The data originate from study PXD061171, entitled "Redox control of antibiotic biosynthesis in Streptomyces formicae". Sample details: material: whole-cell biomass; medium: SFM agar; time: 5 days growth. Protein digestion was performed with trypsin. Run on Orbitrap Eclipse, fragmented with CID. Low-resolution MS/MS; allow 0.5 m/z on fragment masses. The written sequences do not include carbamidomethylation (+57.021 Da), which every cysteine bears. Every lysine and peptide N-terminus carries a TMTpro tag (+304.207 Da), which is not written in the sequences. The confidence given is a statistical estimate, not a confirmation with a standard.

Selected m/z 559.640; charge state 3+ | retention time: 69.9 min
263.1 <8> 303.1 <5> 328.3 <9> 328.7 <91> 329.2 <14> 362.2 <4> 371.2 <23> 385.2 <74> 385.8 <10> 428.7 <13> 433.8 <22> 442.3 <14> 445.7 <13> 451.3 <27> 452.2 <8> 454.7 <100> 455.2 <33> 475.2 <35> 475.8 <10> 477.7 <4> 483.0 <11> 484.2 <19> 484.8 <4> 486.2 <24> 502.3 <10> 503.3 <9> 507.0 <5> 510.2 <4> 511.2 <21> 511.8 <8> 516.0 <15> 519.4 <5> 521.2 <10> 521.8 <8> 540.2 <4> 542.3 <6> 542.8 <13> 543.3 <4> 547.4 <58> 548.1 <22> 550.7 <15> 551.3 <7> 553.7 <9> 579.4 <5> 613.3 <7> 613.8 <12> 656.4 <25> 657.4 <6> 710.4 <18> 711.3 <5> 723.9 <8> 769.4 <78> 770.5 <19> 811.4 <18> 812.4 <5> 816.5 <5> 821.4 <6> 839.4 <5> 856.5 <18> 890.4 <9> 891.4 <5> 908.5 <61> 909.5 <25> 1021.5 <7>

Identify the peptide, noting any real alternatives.
HVDLPTYPFQR, probability 0.99

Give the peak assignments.
y2+ at 303.1 | b3++ at 328.7 | b4++ at 385.2 | b5++ at 433.8 | b1+ at 442.3 | y7-H2O++ at 445.7 | y7++ at 454.7 | b6-H2O++ at 475.2 | b6++ at 484.2 | y8-H2O++ at 502.3 | y8++ at 511.2 | y4+ at 547.4 | precursor-H2O+++ at 553.7 | b3+ at 656.4 | b3+ isotope at 657.4 | y5+ at 710.4 | y5+ isotope at 711.3 | b4+ at 769.4 | b4+ isotope at 770.5 | y6+ at 811.4 | y6+ isotope at 812.4 | y7-H2O+ at 890.4 | y7+ at 908.5 | y7+ isotope at 909.5 | y8+ at 1021.5